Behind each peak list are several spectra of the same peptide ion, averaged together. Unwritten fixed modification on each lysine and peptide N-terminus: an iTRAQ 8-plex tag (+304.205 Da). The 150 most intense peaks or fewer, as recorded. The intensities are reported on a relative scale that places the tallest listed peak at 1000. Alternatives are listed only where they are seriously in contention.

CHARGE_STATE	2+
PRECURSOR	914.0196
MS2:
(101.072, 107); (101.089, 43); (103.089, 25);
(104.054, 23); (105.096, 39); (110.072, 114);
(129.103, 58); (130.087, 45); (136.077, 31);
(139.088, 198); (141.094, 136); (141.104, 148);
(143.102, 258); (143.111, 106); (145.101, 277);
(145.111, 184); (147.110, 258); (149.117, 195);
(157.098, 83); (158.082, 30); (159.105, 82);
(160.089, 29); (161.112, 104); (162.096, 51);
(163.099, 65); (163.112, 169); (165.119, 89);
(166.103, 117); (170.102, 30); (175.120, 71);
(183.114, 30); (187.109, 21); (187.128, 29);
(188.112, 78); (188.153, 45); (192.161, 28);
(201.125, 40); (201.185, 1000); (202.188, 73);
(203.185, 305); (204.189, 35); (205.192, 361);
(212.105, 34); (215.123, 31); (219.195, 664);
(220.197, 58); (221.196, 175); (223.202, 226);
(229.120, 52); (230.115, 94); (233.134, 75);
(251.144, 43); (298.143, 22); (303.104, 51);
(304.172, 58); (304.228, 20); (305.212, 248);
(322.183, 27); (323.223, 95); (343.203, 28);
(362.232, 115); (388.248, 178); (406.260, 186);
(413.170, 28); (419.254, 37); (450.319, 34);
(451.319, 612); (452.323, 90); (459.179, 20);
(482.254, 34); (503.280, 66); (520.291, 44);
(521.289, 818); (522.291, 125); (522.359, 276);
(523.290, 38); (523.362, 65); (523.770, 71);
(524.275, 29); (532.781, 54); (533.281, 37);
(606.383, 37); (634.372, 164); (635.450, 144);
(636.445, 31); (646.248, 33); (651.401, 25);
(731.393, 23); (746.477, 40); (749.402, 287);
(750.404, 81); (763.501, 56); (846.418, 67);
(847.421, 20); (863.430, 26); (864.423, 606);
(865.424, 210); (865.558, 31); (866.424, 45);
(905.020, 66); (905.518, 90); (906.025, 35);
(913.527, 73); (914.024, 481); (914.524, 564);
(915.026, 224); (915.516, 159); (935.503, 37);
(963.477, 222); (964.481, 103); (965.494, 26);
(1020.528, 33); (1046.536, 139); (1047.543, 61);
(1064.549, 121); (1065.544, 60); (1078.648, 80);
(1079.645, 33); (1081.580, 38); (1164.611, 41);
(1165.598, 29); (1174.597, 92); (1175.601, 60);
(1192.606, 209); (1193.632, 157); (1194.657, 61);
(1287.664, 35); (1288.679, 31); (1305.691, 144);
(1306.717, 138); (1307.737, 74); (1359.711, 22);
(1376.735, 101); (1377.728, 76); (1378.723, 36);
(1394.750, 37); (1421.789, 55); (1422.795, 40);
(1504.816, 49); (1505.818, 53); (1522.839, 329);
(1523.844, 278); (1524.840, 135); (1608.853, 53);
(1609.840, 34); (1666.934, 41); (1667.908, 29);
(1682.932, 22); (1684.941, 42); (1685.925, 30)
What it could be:
- TDIDDVTQLAK	0.99
Modified residues: only the fixed ones
Monoisotopic mass: 1826.0247 Da
Cleavages seen: 9 of 10
Protein: Phosphoenolpyruvate synthase (ppsA, P23538)
Identified fragments:
101.072  immonium Q
305.212  cleaved tag
343.203  internal TQL
406.260  b1
451.319  y1
452.323  y1 13C
459.179  internal DIDD
503.280  b2-H2O
521.289  b2
522.291  b2 13C
522.359  y2
523.290  b2 13C2
523.362  y2 13C
606.383  a3
634.372  b3
635.450  y3
636.445  y3 13C
731.393  b4-H2O
746.477  y4-NH3
749.402  b4
750.404  b4 13C
763.501  y4
846.418  b5-H2O
847.421  b5-H2O 13C
864.423  b5
865.424  b5 13C
866.424  b5 13C2
905.020  parent-H2O^2
905.518  parent-NH3^2
906.025  parent-NH3^2 13C
914.024  parent^2
914.524  parent^2 13C
915.026  parent^2 13C2
915.516  parent^2 13C3
1046.536  b7-H2O
1047.543  b7-H2O 13C
1064.549  b7
1065.544  b7 13C
1078.648  y7
1079.645  y7 13C
1164.611  a8
1165.598  a8 13C
1174.597  b8-H2O
1175.601  b8-H2O 13C
1192.606  b8
1287.664  b9-H2O
1288.679  b9-H2O 13C
1305.691  b9
1359.711  b10-NH3
1376.735  b10
1377.728  b10 13C
1378.723  b10 13C2
1421.789  y10
1422.795  y10 13C

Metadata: Sample source (organism): Escherichia coli. Method used for fragmentation: HCD.